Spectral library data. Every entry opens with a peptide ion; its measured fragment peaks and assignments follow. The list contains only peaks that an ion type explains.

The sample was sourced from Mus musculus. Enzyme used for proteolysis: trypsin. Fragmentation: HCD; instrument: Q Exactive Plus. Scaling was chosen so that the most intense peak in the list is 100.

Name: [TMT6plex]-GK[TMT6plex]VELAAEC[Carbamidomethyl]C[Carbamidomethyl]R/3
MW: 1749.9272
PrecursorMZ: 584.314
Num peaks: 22
112.087 14 imm R-NH3
133.043 37 imm C(cam)
158.092 21 y1-NH3
175.118 55 y1
230.169 74 tag ion
318.122 21 y2-NH3
322.727 18 b2 2+
335.148 12 y2
372.261 13 b3 2+
436.782 100 b4 2+
478.151 16 y3-NH3
493.324 44 b5 2+
495.179 30 y3
528.843 75 b6 2+
564.361 50 b7 2+
628.882 48 b8 2+
695.258 18 y5
708.896 11 b9 2+
766.293 22 y6
879.376 24 y7
1008.419 14 y8
1107.487 13 y9
Est. probability: 99%

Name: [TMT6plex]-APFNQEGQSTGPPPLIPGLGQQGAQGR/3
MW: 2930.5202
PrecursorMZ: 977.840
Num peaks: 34
155.081 19 int GP
175.118 6 y1
183.148 8 int PL-CO
186.086 6 int GQ
195.112 9 int PP
211.143 9 int PL
230.169 17 tag ion
232.139 7 y2
273.211 6 a1
301.206 28 b1
308.195 11 int PPL
405.247 15 int PPPL
421.278 9 int PPLI
488.255 10 y5
518.331 9 int PPPLI
534.778 23 y11 2+
545.326 11 b3
659.368 15 b4
744.914 8 y15 2+
787.425 12 b5
793.441 6 y16 2+
801.394 14 y8
916.467 14 b6
971.496 8 y10
973.490 7 b7
1051.525 7 y11-NH3
1068.548 100 y11
1101.546 14 b8
1181.632 6 y12
1188.579 5 b9
1289.628 6 b10
1346.647 14 b11
1391.770 9 y14
1488.820 8 y15
Est. probability: 99%